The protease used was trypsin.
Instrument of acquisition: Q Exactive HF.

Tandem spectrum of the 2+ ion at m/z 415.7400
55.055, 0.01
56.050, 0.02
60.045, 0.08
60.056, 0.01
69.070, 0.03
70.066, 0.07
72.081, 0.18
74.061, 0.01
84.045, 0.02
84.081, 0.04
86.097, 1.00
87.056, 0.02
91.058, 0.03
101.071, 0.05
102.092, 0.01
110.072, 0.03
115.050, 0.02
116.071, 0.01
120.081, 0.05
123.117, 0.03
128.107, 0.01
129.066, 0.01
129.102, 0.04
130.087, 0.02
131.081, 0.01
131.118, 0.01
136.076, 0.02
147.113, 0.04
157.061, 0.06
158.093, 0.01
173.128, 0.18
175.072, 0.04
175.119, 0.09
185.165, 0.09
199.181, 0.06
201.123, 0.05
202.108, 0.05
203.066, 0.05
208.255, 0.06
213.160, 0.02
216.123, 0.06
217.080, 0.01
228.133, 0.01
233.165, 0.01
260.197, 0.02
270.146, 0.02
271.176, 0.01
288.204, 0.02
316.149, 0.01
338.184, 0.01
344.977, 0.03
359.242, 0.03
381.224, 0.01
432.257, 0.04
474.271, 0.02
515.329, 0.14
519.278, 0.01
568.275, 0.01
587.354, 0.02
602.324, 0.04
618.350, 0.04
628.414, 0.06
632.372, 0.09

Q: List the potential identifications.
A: SDIVQLR, very likely, 90%

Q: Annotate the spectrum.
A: a1 60.045 | immonium V 72.081 | immonium Q-NH3 84.045 | immonium L/I 86.097 | immonium Q 101.071 | y1-NH3 158.093 | a2 175.072 | y1 175.119 | int. IV-CO 185.165 | b2 203.066 | int. IV 213.160 | int. VQ 228.133 | y2-NH3 271.176 | y2 288.204 | b3 316.149 | y4 515.329 | y5 628.414

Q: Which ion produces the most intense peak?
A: m/z 86.097 = immonium L/I; the immonium ion of leucine or isoleucine.

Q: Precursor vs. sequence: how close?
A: Calculation gives m/z 415.7402, hence an error of -0.4 ppm.

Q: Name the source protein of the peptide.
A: Vigilin (HDLBP, Q00341), residues 551 to 557.